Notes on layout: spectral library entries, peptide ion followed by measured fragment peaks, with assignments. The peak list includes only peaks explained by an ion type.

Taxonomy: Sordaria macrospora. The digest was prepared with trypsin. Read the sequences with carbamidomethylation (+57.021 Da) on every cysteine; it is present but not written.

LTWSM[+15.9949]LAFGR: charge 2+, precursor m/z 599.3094
[86.097,54] Imm-L/I
[120.081,21] Imm-F
[159.092,100] Imm-W
[175.119,12] y1
[187.144,33] a2
[197.129,5] b2-H2O
[215.138,22] b2
[232.141,18] y2
[235.076,4] int. SM[+15.9949]
[260.139,15] int. TW-CO
[270.124,4] int. TW-H2O
[288.134,8] int. TW
[379.208,30] y3
[383.206,11] b3-H2O
[450.246,39] y4
[483.731,16] y8-NH3++
[563.329,41] y5
[646.368,19] y6-CH4SO
[710.368,27] y6
[733.398,75] y7-CH4SO
[797.397,97] y7
[919.473,67] y8-CH4SO
[983.480,35] y8
[1020.521,4] y9-CH4SO
[1084.524,8] y9
Assignment confidence: 99%

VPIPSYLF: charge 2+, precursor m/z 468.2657
[70.065,7] Imm-P
[72.081,1] Imm-V
[86.097,82] Imm-L/I
[120.081,80] Imm-F
[136.076,17] Imm-Y
[166.086,100] y1
[169.134,3] a2
[183.149,5] int. PI-CO
[185.092,7] int. PS
[197.129,12] b2
[211.144,5] int. PI
[277.154,2] int. YL
[279.170,6] y2
[310.212,7] b3
[330.144,20] int. PSY-H2O
[348.155,30] int. PSY
[407.266,1] b4
[461.240,20] int. IPSY
[476.285,4] b5-H2O
[494.299,9] b5
[558.292,8] int. PIPSY
[629.368,12] a6
[639.348,8] b6-H2O
[657.364,20] b6
[770.437,2] b7
Assignment confidence: 98%